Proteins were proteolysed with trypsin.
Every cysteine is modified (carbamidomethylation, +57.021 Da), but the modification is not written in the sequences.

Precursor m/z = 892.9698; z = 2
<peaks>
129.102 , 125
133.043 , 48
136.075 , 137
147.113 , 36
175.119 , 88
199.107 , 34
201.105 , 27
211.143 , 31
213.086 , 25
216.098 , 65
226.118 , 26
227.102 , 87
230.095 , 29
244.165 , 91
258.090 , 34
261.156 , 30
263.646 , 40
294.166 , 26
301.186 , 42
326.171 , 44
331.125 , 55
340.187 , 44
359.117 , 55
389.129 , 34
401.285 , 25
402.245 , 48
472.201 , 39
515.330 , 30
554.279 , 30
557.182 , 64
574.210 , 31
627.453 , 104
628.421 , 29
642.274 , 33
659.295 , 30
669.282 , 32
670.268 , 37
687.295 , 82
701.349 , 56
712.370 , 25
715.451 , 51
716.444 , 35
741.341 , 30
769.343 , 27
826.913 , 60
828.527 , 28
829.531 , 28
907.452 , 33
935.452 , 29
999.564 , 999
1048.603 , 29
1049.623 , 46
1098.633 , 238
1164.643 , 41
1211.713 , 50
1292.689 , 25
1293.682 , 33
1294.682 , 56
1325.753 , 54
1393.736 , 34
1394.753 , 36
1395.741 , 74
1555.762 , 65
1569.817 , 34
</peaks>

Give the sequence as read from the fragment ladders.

Neutral mass 1783.925 Da (precursor m/z 892.9698, 2+).

y series, read from the C-terminus, starting from water plus a proton (19.018):
y1 175.119: +156.101 = R
y3 401.285: +226.166 = a mass that would fit L/I + L/I
y5 627.453: +226.168 = a mass that would fit L/I + L/I
y 999.564: +372.111 = a gap (residues unknown)
y 1098.633: +99.069 = V
y 1211.713: +113.080 = L/I
y 1325.753: +114.040 = N
y 1569.817: +244.064 = perhaps D + E (order unknown)
Last y ion to MH+: 215.12 = perhaps K + S (order unknown)

For the b series, read from the N-terminus and start from a proton (1.007):
b2 216.098: +215.091 = perhaps N + T, or Q + S (order unknown)
b3 331.125: +115.027 = D
b5 574.210: +243.085 = perhaps D + Q, or E + N, or G + W (order unknown)
b6 687.295: +113.085 = L/I

Across the two ladders, b 331.125 to the complement of y 1325.753: 129.06 = E

Result: [gap 215.091]DENLV[gap 372.111][gap 226.168][gap 226.166]R, incomplete where a mass is shown. Each L may be isoleucine.

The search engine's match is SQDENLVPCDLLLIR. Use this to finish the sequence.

215.091 = SQ (calculated 215.091)
372.111 = PC(+57.02)D (calculated 372.110)
226.168 = LL (calculated 226.168)
226.166 = LI (calculated 226.168)
Whole peptide: calculated 1783.914 Da, measured 1783.925.

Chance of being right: 0.90
Peak identities: imm(C(cam)) (133.043) | y1 (175.119) | b2 (216.098) | internal PC-CO (230.095) | internal PC (258.090) | b3 (331.125) | internal DEN (359.117) | y3 (401.285) | internal DENL (472.201) | b5-NH3 (557.182) | b5 (574.210) | y5 (627.453) | a6 (659.295) | b6-H2O (669.282) | b6-NH3 (670.268) | b6 (687.295) | internal PCDLLL (712.370) | b7-NH3 (769.343) | y8 (999.564) | y9 (1098.633) | y10 (1211.713) | y11 (1325.753) | y13 (1569.817)